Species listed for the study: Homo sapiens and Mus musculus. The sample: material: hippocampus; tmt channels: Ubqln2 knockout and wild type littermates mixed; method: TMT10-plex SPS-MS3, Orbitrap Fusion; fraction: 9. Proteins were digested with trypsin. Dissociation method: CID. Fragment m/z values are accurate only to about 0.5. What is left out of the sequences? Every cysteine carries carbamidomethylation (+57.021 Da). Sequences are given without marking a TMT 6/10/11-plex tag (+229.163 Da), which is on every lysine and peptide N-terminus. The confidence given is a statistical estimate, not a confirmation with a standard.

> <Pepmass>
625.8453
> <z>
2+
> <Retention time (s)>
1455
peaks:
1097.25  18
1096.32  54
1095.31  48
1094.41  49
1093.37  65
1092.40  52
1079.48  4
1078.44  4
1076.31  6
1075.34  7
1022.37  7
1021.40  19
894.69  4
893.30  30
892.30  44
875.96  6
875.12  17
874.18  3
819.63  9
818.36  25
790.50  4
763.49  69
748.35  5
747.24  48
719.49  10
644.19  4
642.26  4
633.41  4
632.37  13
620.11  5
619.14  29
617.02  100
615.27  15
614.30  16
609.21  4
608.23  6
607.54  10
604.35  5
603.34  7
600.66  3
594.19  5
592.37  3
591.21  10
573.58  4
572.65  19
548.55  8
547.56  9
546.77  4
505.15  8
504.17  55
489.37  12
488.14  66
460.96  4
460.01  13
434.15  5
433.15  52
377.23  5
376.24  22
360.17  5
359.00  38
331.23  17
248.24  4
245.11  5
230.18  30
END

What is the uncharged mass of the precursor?
1249.676 Da; that is (m/z − 1.00728) times 2.

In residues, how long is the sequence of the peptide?
7 residues long.

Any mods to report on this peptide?
No, none.

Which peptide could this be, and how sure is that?
EEMQAGK
Estimated confidence: high
Alternative assignments: none

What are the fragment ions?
[(617.02, "prec-H2O²⁺"), (763.49, "y(5)"), (488.14, "b(2)"), (504.17, "y(3)"), (433.15, "y(2)"), (747.24, "b(4)"), (892.30, "y(6)"), (359.00, "b(1)"), (893.30, "y(6) M+1"), (619.14, "b(3)"), (818.36, "b(5)"), (376.24, "y(1)"), (331.23, "a(1)"), (460.01, "a(2)"), (632.37, "y(4)"), (591.21, "a(3)"), (505.15, "y(3) M+1"), (748.35, "b(4) M+1"), (434.15, "y(2) M+1"), (360.17, "b(1) M+1"), (620.11, "b(3) M+1"), (377.23, "y(1) M+1"), (633.41, "y(4) M+1")]

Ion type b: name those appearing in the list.
b1, b2, b3, b4 and b5.